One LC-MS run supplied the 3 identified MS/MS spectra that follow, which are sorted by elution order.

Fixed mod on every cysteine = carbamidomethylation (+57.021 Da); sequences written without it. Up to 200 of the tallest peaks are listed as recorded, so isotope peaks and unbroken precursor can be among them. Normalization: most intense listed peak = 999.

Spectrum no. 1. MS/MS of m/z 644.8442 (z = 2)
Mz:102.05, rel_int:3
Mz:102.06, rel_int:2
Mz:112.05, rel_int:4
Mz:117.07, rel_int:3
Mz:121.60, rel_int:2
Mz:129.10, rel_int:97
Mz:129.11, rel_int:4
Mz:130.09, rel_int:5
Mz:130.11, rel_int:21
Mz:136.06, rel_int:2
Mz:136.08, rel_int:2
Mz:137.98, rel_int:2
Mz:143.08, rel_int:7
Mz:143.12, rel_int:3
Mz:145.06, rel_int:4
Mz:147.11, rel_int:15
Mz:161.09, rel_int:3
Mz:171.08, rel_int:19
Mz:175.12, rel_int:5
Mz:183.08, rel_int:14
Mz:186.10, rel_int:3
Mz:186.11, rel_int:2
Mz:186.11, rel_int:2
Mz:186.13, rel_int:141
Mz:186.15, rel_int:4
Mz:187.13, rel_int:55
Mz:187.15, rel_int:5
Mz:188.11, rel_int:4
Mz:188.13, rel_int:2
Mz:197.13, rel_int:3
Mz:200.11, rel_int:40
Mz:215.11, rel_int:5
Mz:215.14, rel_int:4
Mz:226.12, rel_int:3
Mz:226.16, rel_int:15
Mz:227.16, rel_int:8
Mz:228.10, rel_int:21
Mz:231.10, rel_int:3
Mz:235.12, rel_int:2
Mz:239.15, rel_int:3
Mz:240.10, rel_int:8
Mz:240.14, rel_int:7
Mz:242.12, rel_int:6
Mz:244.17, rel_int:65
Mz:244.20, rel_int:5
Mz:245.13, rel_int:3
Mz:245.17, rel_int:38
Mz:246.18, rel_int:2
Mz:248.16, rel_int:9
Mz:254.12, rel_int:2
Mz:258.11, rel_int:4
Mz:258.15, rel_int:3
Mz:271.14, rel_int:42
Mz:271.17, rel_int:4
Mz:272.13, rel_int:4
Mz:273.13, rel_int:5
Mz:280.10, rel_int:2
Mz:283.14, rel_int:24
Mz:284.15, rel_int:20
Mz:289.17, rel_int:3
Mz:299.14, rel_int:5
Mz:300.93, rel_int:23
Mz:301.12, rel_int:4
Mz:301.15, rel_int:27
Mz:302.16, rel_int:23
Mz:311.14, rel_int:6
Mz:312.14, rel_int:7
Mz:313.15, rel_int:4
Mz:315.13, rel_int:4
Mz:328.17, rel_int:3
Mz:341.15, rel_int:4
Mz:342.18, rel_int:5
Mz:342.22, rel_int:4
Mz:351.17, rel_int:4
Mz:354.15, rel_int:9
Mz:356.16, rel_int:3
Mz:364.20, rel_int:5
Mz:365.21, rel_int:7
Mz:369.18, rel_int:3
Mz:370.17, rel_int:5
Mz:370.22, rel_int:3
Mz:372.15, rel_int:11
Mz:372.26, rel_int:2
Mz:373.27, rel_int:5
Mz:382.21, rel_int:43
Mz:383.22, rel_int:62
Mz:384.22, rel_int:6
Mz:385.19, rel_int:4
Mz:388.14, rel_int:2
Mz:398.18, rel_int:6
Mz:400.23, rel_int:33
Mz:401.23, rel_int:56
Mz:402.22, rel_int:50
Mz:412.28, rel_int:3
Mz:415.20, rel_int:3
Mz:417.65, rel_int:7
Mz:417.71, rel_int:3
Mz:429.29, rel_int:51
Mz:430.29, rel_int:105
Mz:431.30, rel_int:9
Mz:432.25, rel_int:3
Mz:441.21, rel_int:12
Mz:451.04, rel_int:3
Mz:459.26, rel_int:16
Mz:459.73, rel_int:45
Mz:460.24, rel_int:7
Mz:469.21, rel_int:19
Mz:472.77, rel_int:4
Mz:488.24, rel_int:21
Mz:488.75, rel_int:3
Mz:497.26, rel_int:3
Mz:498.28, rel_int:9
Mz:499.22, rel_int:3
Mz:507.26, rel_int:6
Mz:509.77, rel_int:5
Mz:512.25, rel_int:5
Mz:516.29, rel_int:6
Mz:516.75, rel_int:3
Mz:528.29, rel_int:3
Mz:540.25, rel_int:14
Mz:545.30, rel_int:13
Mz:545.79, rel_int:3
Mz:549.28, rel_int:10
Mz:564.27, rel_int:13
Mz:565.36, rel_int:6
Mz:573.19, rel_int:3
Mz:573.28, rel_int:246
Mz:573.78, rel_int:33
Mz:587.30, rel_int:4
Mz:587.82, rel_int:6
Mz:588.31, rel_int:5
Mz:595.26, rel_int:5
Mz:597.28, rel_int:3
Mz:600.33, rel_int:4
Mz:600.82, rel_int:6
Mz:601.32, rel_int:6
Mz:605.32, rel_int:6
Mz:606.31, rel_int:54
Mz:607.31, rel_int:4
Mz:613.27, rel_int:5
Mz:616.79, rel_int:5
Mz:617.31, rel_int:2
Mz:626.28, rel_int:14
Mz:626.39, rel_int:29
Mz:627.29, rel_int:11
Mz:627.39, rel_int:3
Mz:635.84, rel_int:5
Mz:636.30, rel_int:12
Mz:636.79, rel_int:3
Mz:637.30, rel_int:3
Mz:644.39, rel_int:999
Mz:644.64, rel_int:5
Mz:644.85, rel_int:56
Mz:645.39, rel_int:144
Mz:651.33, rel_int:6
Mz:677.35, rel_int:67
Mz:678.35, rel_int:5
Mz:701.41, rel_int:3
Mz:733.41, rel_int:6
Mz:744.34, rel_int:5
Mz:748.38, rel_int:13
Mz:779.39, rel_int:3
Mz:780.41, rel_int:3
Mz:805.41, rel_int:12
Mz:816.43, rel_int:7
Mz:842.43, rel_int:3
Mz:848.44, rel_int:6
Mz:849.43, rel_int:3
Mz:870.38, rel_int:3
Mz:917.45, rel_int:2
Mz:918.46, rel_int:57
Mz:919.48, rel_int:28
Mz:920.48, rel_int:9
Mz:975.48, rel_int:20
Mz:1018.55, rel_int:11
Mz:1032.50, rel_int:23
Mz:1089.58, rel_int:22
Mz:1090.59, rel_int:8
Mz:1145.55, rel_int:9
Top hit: AQAVADKNGWTK
Confidence in the match: 90%
Other possibilities: n/a
Calculated monoisotopic mass: 1287.6571 Da; Error: +12.9 ppm; Species: Carnobacterium maltaromaticum
Peaks accounted for: 129.10 = y1-18, 130.09 = y1-17, 130.11 = y1-18 13C, 147.11 = y1, 183.08 = b2-17, 200.11 = b2, 248.16 = y2, 254.12 = b3-17, 271.14 = b3, 509.77 = y9(2+), 545.30 = y10(2+), 587.30 = y5-18, 600.82 = y11-17(2+), 601.32 = y11-17(2+) 13C, 605.32 = y5, 635.84 = p-18(2+), 644.85 = p(2+), 733.41 = y6, 780.41 = b8-18, 848.44 = y7, 849.43 = y7 13C, 919.48 = y8, 920.48 = y8 13C, 1018.55 = y9, 1089.58 = y10, 1090.59 = y10 13C

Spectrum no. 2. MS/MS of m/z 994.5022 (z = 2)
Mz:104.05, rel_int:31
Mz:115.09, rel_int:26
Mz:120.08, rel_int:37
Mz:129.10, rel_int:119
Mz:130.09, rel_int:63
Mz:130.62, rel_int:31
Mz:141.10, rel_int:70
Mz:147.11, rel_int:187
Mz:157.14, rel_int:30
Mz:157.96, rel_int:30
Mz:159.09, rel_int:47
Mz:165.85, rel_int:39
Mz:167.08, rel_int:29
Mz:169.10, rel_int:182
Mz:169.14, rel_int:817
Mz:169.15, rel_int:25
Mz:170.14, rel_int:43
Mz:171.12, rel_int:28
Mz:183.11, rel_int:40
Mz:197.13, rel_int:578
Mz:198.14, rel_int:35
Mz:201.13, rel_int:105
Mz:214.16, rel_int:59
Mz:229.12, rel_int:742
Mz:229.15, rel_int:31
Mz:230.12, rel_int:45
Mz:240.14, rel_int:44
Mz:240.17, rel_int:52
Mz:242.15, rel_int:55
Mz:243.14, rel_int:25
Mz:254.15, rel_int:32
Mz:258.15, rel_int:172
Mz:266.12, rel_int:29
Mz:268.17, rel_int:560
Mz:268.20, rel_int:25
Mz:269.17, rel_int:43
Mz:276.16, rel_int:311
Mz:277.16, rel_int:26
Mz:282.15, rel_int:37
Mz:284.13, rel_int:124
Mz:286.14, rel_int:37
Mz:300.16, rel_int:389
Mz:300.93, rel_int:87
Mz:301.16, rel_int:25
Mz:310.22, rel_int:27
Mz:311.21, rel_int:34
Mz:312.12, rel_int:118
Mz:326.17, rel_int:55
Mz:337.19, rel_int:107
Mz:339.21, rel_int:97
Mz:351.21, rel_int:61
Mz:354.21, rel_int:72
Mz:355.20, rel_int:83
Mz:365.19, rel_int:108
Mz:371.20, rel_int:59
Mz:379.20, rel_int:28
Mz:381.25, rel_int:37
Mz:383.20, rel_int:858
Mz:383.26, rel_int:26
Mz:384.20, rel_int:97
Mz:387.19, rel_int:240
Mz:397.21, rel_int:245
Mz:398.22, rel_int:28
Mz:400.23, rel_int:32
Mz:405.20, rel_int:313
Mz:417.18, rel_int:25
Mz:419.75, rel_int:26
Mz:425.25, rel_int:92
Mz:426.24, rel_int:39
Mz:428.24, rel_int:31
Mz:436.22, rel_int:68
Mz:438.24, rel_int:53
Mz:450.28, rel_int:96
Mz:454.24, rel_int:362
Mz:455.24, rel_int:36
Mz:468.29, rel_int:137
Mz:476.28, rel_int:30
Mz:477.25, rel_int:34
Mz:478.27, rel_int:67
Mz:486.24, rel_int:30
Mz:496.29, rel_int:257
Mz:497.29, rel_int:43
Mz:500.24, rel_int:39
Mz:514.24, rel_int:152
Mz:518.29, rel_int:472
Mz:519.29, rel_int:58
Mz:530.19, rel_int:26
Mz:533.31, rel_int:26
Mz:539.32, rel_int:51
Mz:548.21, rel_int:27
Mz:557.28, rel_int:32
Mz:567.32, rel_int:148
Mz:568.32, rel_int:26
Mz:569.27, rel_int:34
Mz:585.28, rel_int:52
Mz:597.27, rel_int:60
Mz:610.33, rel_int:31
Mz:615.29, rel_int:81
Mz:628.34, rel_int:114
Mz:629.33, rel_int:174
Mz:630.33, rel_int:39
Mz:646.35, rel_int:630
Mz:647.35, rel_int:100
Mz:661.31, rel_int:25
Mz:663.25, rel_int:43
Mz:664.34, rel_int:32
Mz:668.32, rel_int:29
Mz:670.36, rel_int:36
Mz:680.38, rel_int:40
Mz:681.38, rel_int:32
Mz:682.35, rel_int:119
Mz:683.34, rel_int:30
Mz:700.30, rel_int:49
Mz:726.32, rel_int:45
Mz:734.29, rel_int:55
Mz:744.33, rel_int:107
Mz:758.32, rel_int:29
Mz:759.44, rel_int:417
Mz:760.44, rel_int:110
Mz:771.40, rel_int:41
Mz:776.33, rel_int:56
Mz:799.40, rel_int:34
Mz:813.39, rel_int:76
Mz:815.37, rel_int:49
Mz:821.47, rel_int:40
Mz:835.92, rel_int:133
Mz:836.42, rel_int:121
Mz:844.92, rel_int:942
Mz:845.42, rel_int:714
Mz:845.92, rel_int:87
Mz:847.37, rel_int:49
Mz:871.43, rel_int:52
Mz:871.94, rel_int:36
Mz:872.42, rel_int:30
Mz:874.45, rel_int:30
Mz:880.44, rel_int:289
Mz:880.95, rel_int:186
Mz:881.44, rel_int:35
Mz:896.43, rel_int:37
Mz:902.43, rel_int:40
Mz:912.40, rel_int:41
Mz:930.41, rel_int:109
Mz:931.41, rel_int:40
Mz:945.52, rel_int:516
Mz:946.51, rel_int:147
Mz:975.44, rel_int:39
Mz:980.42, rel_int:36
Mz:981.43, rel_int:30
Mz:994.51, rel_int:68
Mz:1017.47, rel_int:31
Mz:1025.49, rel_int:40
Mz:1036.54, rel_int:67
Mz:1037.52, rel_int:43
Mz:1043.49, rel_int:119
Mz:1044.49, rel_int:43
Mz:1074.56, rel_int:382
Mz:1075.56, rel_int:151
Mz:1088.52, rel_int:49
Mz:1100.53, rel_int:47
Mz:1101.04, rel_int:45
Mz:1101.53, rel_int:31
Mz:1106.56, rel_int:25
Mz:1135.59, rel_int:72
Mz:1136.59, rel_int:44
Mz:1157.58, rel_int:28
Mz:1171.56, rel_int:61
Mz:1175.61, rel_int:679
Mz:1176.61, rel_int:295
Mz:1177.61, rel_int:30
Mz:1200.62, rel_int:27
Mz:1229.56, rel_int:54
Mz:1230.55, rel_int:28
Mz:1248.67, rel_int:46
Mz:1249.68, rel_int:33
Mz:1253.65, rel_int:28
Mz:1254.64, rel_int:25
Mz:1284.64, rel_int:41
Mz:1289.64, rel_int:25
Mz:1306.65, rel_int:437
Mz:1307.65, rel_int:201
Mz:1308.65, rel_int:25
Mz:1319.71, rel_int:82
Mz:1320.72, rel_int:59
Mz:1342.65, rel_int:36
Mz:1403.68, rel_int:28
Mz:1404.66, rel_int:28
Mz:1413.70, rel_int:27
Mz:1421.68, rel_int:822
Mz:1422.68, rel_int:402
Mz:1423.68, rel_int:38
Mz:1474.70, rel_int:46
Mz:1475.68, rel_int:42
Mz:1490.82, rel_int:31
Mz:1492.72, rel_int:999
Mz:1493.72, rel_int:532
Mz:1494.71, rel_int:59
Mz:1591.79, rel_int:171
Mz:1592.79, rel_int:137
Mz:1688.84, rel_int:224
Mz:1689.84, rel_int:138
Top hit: IDAPVADMTEWIQLEEK
Confidence in the match: 99%
Other possibilities: n/a
Calculated monoisotopic mass: 1986.9608 Da; Error: +14.6 ppm; Species: Carnobacterium maltaromaticum
Peaks accounted for: 104.05 = imm M, 129.10 = y1-18, 130.09 = y1-17, 141.10 = internal AP-28, 147.11 = y1, 159.09 = imm W, 169.10 = internal AP, 169.14 = internal PV-28, 170.14 = internal PV-28 13C, 171.12 = internal VA, 197.13 = internal PV, 198.14 = internal PV 13C, 201.13 = a2, 214.16 = internal IQ-28, 229.12 = b2, 230.12 = b2 13C, 242.15 = internal IQ, 243.14 = internal LE, 258.15 = y2-18, 268.17 = internal APV, 269.17 = internal APV 13C, 276.16 = y2, 277.16 = y2 13C, 282.15 = b3-18, 284.13 = internal DAP, 286.14 = internal VAD, 300.16 = b3, 301.16 = b3 13C, 339.21 = internal APVA, 371.20 = internal QLE, 379.20 = b4-18, 383.20 = internal DAPV, 384.20 = internal DAPV 13C, 387.19 = y3-18, 397.21 = b4, 398.22 = b4 13C, 405.20 = y3, 417.18 = internal TEW, 428.24 = internal WIQ, 478.27 = b5-18, 496.29 = b5, 497.29 = b5 13C, 500.24 = internal QLEE, 514.24 = internal PVADM, 518.29 = y4, 519.29 = y4 13C, 539.32 = a6, 557.28 = internal EWIQ, 567.32 = b6, 568.32 = b6 13C, 615.29 = internal PVADMT, 628.34 = y5-18, 629.33 = y5-17, 630.33 = y5-17 13C, 646.35 = y5, 647.35 = y5 13C, 664.34 = b7-18, 682.35 = b7, 759.44 = y6, 760.44 = y6 13C, 813.39 = b8, 835.92 = y14-18(2+), 836.42 = y14-18(2+) 13C, 844.92 = y14(2+), 845.42 = y14(2+) 13C, 845.92 = y14(2+) 13C2, 871.43 = y15-18(2+), 871.94 = y15-18(2+) 13C, 880.44 = y15(2+), 880.95 = y15(2+) 13C, 881.44 = y15(2+) 13C2, 896.43 = b9-18, 945.52 = y7, 946.51 = y7 13C, 994.51 = p(2+), 1043.49 = b10, 1074.56 = y8, 1075.56 = y8 13C, 1175.61 = y9, 1176.61 = y9 13C, 1177.61 = y9 13C2, 1229.56 = b11, 1230.55 = b11 13C, 1306.65 = y10, 1307.65 = y10 13C, 1308.65 = y10 13C2, 1342.65 = b12, 1403.68 = y11-18, 1404.66 = y11-17, 1421.68 = y11, 1422.68 = y11 13C, 1423.68 = y11 13C2, 1474.70 = y12-18, 1475.68 = y12-17, 1492.72 = y12, 1493.72 = y12 13C, 1591.79 = y13, 1592.79 = y13 13C, 1688.84 = y14, 1689.84 = y14 13C

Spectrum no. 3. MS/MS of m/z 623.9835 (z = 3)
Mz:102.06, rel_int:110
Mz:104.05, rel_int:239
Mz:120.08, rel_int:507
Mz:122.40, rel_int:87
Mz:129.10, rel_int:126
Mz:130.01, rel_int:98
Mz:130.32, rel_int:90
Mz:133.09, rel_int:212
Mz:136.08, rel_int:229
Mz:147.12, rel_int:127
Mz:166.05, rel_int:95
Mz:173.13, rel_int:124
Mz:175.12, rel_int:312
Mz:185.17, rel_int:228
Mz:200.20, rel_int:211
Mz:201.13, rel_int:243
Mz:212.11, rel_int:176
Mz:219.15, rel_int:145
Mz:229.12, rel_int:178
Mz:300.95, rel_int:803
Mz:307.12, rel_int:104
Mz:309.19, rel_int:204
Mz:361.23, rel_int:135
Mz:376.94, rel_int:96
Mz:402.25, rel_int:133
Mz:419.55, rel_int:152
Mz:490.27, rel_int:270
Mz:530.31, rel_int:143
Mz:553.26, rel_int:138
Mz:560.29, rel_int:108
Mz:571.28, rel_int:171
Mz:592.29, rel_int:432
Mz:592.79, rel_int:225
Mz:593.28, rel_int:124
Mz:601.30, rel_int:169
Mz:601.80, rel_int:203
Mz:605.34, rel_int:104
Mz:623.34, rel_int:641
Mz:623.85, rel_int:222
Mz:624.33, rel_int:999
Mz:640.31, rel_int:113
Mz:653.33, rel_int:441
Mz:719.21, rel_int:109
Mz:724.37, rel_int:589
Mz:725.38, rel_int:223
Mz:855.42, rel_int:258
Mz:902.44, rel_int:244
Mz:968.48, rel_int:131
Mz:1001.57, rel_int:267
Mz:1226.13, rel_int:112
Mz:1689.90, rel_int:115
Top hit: EVVNEIAM[Oxidation]LMAYEVSR
Confidence in the match: 99%
Other possibilities: n/a
Calculated monoisotopic mass: 1868.9012 Da; Error: +14.7 ppm
Peaks accounted for: 102.06 = a1, 104.05 = imm M, 136.08 = imm Y, 175.12 = y1, 201.13 = a2, 229.12 = b2, 361.23 = y3, 490.27 = y4, 553.26 = b5-18, 571.28 = b5, 653.33 = y5, 724.37 = y6, 725.38 = y6 13C, 855.42 = y7, 902.44 = b8, 968.48 = y8

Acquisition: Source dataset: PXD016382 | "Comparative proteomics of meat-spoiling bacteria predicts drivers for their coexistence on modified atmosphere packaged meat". Conditions of this sample: material: bacterial cells; medium: meat simulation medium; time: exponential growth phase. The sample was digested using trypsin. Fragmentation was carried out by HCD, with Q Exactive HF-X as the instrument.